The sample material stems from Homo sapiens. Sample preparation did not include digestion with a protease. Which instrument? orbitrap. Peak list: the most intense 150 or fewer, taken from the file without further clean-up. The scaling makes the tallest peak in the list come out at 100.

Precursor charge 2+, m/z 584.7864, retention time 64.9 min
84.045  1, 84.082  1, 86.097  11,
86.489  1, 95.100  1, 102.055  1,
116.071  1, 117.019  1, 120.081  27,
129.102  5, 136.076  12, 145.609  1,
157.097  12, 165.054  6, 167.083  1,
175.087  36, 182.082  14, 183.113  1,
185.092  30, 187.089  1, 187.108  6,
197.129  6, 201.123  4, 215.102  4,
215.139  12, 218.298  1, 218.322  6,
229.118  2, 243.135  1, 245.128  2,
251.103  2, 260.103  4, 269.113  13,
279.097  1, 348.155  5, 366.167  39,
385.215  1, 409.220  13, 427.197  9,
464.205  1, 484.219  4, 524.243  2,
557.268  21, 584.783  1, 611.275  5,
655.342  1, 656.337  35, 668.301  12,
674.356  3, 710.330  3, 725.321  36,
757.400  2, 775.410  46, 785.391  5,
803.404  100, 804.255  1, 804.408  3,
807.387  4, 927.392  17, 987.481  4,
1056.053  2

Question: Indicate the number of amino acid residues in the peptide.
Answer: 10 residues long.

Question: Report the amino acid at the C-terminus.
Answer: Y, that is, tyrosine.

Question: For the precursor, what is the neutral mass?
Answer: That works out to 1167.558 Da: (m/z − 1.00728) × 2.

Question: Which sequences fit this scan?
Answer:
1) EVRGDVFPSY | 99%

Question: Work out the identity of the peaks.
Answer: [(182.082, "y1"), (269.113, "y2"), (366.167, "y3"), (229.118, "b2"), (557.268, "b5"), (656.337, "b6"), (803.404, "b7"), (987.481, "b9"), (251.103, "y2-18"), (348.155, "y3-18"), (785.391, "b7-18"), (102.055, "a1"), (201.123, "a2"), (775.410, "a7"), (584.783, "p^2+"), (157.097, "int. PS-28"), (167.083, "int. PS-18"), (185.092, "int. PS"), (187.108, "int. DV-28"), (215.102, "int. DV"), (245.128, "int. FP"), (84.045, "imm E-18"), (120.081, "imm F"), (136.076, "imm Y"), (804.408, "b7 13C")]

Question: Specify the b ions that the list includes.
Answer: b2, b5, b6, b7 and b9.

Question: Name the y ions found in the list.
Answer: y1, y2 and y3.

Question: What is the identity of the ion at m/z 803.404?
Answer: m/z 803.404, ion b7, the first 7 residues (EVRGDVF), charge 1+.